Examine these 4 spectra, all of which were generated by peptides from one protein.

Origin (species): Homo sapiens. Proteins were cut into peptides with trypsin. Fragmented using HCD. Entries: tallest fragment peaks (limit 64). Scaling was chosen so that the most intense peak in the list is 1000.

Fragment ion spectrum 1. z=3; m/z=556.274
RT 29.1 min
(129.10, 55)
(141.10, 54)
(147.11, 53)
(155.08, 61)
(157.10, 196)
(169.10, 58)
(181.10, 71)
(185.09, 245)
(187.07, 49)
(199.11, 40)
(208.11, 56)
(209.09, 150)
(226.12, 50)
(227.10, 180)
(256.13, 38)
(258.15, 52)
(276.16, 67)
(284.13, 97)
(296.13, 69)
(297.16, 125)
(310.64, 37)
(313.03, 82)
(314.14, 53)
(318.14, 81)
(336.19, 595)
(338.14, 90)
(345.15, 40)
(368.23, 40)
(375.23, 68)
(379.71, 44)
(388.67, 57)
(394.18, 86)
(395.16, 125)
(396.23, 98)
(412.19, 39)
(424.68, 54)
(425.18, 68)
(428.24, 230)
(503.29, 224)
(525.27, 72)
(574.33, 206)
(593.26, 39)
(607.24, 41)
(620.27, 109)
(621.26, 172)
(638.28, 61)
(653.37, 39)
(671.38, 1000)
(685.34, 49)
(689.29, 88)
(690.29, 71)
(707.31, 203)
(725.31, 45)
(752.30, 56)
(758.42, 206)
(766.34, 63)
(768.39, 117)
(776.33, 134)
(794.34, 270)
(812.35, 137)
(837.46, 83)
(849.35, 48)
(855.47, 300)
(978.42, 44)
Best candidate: QPEGPESSPSPAGAVEK (0.99)
Peak annotations: y1 (147.11) | y2 (276.16) | y3 (375.23) | y5 (503.29) | y6 (574.33) | y7 (671.38) | y7(2+) (336.19) | y8 (758.42) | y8(2+) (379.71) | y9 (855.47) | y9(2+) (428.24) | b2 (226.12) | b4 (412.19) | b6 (638.28) | b7 (725.31) | b8 (812.35) | y1-H2O (129.10) | y2-H2O (258.15) | y7-H2O (653.37) | y9-H2O (837.46) | b2-H2O (208.11) | b2-NH3 (209.09) | b3-NH3 (338.14) | b4-H2O (394.18) | b4-NH3 (395.16) | b6-H2O (620.27) | b6-NH3 (621.26) | b7-H2O (707.31) | b8-H2O (794.34) | b10-H2O (978.42) | int. PA-CO (141.10) | int. GP (155.08) | int. SP-CO (157.10) | int. PA (169.10) | int. SP (185.09) | int. EG (187.07) | int. PE-CO (199.11) | int. PE (227.10) | int. SPA (256.13) | int. PEG (284.13) | int. PES-H2O (296.13) | int. PAGA (297.16) | int. PES (314.14) | int. PAGAV (396.23) | int. PAGAVE (525.27)

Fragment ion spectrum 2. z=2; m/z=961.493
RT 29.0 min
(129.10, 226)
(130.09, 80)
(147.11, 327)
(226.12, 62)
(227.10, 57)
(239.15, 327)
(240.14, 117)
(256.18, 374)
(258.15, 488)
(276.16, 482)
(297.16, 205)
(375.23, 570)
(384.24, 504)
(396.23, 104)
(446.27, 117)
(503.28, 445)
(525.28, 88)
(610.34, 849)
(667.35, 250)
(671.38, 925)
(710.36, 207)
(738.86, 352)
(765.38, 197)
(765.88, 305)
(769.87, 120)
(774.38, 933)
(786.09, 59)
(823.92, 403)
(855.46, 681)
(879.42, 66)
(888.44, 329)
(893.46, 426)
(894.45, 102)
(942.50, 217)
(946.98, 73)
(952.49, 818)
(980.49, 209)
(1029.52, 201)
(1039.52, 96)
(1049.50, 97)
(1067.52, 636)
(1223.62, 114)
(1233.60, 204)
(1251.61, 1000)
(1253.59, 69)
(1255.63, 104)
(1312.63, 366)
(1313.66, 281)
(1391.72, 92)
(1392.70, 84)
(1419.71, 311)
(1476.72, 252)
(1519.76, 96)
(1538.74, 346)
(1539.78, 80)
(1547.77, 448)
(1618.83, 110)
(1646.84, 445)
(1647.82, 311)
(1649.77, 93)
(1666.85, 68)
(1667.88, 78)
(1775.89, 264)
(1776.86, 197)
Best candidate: VRQPEGPESSPSPAGAVEK (0.99)
Peak annotations: y1 (147.11) | y2 (276.16) | y3 (375.23) | y4 (446.27) | y5 (503.28) | y7 (671.38) | y9 (855.46) | y10 (942.50) | y11 (1029.52) | y13 (1255.63) | y16 (1538.74) | y16(2+) (769.87) | b2 (256.18) | b3 (384.24) | b5 (610.34) | b6 (667.35) | b8 (893.46) | b9 (980.49) | b10 (1067.52) | b12 (1251.61) | b14 (1419.71) | b14(2+) (710.36) | b15 (1476.72) | b15(2+) (738.86) | b16 (1547.77) | b16(2+) (774.38) | b17 (1646.84) | b17(2+) (823.92) | b18(2+) (888.44) | y1-H2O (129.10) | y1-NH3 (130.09) | y2-H2O (258.15) | y17-NH3 (1649.77) | b2-NH3 (239.15) | b10-H2O (1049.50) | b12-H2O (1233.60) | b16-H2O(2+) (765.38) | a10 (1039.52) | a12 (1223.62) | a16 (1519.76) | a17 (1618.83) | parent-H2O(2+) (952.49) | int. QP (226.12) | int. PE (227.10) | int. PAGA (297.16) | int. PAGAV (396.23) | b16-H2O(2+) 13C (765.88)

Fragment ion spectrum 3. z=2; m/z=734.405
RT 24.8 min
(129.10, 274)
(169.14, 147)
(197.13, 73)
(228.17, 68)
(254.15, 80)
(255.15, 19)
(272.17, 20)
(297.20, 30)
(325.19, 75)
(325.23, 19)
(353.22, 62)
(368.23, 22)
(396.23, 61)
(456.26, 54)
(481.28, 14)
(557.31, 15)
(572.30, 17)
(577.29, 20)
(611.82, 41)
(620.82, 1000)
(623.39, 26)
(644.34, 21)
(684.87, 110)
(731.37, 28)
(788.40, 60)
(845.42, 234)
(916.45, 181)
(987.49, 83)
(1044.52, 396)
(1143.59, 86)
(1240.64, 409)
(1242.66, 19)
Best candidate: VKPVGAAGGSSTPSPR (0.99)
Peak annotations: y2 (272.17) | y4 (456.26) | y5 (557.31) | y6 (644.34) | y7 (731.37) | y8 (788.40) | y9 (845.42) | y10 (916.45) | y11 (987.49) | y12 (1044.52) | y13 (1143.59) | y13(2+) (572.30) | y14 (1240.64) | y14(2+) (620.82) | y15(2+) (684.87) | b2 (228.17) | b3 (325.23) | b7 (623.39) | y2-NH3 (255.15) | y14-H2O(2+) (611.82) | int. PV-CO (169.14) | int. PV (197.13) | int. PVG (254.15) | int. PVGA (325.19) | int. PVGAA (396.23)

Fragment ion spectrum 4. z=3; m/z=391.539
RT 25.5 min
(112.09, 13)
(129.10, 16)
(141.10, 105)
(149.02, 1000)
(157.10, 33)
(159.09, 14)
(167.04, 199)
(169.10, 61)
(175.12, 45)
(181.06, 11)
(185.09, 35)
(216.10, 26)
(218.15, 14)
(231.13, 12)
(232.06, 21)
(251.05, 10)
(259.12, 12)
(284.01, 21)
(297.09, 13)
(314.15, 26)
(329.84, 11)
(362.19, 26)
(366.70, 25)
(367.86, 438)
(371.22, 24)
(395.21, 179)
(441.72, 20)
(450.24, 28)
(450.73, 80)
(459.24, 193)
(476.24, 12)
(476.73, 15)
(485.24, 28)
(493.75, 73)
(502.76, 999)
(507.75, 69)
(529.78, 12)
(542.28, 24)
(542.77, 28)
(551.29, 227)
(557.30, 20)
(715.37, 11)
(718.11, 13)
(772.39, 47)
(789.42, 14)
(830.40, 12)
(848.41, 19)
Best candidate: APSQGGTWGRR (0.99)
Peak annotations: y1 (175.12) | y6(2+) (366.70) | y7 (789.42) | y7(2+) (395.21) | y8(2+) (459.24) | y9(2+) (502.76) | y10(2+) (551.29) | y10(3+) (367.86) | b2 (169.10) | y3-NH3 (371.22) | y4-NH3 (557.30) | y6-NH3 (715.37) | y7-NH3 (772.39) | y8-H2O(2+) (450.24) | y8-NH3(2+) (450.73) | y9-H2O(2+) (493.75) | y10-H2O(2+) (542.28) | y10-NH3(2+) (542.77) | a2 (141.10) | int. PS-CO (157.10) | int. PS (185.09) | int. SQ (216.10) | Imm-R-NH3 (112.09) | Imm-W (159.09)

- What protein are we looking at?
  Killer cell lectin-like receptor subfamily G member 2 (KLRG2, A4D1S0).

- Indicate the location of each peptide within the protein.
  VRQPEGPESSPSPAGAVEK (38-56), QPEGPESSPSPAGAVEK (40-56), VKPVGAAGGSSTPSPR (130-145), APSQGGTWGRR (175-185).

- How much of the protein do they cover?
  11% of the sequence (46 out of 409 residues).